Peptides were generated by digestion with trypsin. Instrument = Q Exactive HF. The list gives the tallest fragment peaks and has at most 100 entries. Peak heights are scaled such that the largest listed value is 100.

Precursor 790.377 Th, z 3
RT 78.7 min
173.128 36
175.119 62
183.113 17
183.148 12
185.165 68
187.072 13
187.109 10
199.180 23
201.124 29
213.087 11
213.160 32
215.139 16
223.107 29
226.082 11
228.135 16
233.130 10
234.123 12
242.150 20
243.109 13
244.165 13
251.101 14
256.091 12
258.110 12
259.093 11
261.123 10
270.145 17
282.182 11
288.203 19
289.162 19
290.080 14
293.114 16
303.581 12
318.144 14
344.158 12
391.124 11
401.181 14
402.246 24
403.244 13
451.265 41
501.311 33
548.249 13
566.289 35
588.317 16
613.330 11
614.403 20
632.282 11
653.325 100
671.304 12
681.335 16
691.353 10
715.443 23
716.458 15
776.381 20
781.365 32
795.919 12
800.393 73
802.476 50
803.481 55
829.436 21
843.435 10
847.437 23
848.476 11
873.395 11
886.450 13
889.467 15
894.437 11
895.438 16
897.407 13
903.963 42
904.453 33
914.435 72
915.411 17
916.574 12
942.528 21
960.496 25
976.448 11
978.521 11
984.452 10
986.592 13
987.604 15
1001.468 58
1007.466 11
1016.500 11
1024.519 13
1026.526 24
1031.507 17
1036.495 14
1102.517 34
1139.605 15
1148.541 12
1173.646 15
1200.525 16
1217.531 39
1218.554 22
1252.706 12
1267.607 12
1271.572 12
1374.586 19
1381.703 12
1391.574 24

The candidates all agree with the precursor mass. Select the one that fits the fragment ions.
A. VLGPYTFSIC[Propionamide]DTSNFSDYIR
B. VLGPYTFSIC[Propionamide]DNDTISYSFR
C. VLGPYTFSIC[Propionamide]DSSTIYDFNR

A

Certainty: 0.99
Peak assignments:
ion	m/z
y1+	175.119
y2+	288.203
y3+	451.265
y4+	566.289
y5+	653.325
y6+	800.393
y7+	914.435
y8+	1001.468
y9+	1102.517
y10+	1217.531
b2+	213.160
b9+	978.521
b11+	1267.607
y7-NH3+	897.407
y10-NH3+	1200.525
b6-H2O+	613.330
b8-H2O+	847.437
a2+	185.165
internal GPY	318.144
Further peaks fit a co-eluting peptide: KPLVIIAEDVDGEALSTLVLNR/3 at m/z 789.12, with y2+ 289.162, y3+ 402.246, y4+ 501.311, y6+ 715.443, y7+ 802.476, y9+ 986.592